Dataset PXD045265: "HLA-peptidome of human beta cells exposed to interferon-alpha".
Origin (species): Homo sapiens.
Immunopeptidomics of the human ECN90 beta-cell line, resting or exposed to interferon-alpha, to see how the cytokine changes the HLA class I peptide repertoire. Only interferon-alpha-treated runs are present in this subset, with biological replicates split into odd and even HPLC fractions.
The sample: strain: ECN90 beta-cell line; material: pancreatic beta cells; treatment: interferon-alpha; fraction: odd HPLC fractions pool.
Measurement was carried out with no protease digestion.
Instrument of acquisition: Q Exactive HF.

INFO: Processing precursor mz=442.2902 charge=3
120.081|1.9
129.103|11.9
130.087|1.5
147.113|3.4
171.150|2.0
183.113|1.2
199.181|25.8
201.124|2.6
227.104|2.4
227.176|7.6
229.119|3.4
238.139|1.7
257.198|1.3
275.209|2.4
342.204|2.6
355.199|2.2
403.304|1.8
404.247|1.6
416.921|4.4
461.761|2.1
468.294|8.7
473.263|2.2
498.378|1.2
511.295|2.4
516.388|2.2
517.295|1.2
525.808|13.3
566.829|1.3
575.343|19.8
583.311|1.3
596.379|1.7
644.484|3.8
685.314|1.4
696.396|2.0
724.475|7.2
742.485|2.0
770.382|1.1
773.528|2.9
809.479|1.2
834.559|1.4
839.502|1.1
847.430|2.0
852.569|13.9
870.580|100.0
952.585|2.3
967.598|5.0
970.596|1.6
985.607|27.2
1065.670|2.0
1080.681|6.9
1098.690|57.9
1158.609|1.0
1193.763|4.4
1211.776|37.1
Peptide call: IILDPEKIKKK
Chance of being right: 0.99
Alternative assignments: -
Share of listed intensity explained: 80% | Source protein: Potassium/sodium hyperpolarization-activated cyclic nucleotide-gated channel 2 (HCN2, Q9UL51) | Location: 275-285 | Organism: Homo sapiens | Order taken from the database: none
Fragment annotation: {"y1-H2O": 129.103, "y1-NH3": 130.087, "y1": 147.113, "a2": 199.181, "internal-LD-CO": 201.124, "internal-PE": 227.104, "b2": 227.176, "internal-LD": 229.119, "y2-H2O": 257.198, "y2": 275.209, "internal-ILD": 342.204, "internal-PEK": 355.199, "y3": 403.304, "y4-H2O": 498.378, "y4": 516.388, "internal-PEKIK": 596.379, "y5": 644.484, "internal-PEKIKK": 724.475, "y6": 773.528, "b7": 809.479, "y7-H2O": 852.569, "y7": 870.580, "y8-H2O": 967.598, "y8": 985.607, "y9-H2O": 1080.681, "y9": 1098.690, "y10-H2O": 1193.763, "y10": 1211.776}